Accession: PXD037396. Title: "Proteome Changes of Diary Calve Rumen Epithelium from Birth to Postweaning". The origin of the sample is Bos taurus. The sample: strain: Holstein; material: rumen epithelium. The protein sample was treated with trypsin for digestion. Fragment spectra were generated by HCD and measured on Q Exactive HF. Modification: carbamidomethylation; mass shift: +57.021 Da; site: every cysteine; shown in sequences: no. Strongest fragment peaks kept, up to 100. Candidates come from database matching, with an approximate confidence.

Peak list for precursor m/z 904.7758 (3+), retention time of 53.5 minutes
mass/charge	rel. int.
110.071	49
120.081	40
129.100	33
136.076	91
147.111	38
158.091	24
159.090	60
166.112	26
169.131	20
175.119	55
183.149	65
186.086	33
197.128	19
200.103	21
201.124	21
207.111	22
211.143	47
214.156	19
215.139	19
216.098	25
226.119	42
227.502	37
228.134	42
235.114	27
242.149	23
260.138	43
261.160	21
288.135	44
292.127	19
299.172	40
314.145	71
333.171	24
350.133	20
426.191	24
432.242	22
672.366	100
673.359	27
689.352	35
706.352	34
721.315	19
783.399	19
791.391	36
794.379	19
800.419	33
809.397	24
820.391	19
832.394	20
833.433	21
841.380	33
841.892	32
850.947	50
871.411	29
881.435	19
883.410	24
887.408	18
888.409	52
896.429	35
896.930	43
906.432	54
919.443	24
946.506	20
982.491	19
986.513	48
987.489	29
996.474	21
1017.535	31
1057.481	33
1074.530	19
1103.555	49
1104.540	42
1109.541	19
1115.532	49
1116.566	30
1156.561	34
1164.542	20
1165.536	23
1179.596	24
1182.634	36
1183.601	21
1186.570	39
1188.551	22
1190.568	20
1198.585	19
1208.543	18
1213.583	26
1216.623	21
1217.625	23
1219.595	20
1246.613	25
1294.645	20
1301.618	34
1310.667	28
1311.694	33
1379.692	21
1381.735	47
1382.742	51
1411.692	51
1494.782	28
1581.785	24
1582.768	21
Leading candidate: DKLGDQDVWMLPQAEWQPGETLR, 0.90
PTMs: none | Molecular formula: C120H182N32O38S | Calculated mass: 2711.3014 Da | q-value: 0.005 | Source protein: Large ribosomal subunit protein mL46 (MRPL46, Q3SZ22) | Neutral mass: 2711.306 Da
Peak identities: {"y1": 175.119, "y6": 672.366, "y7": 800.419, "y8": 986.513, "y9": 1115.532, "y10": 1186.570, "y12": 1411.692, "y12++": 706.352, "b8": 871.411, "b9": 1057.481, "b10": 1188.551, "b11": 1301.618, "y1-NH3": 158.091, "y7-NH3": 783.399, "b2-H2O": 226.119, "imm(W)": 159.090}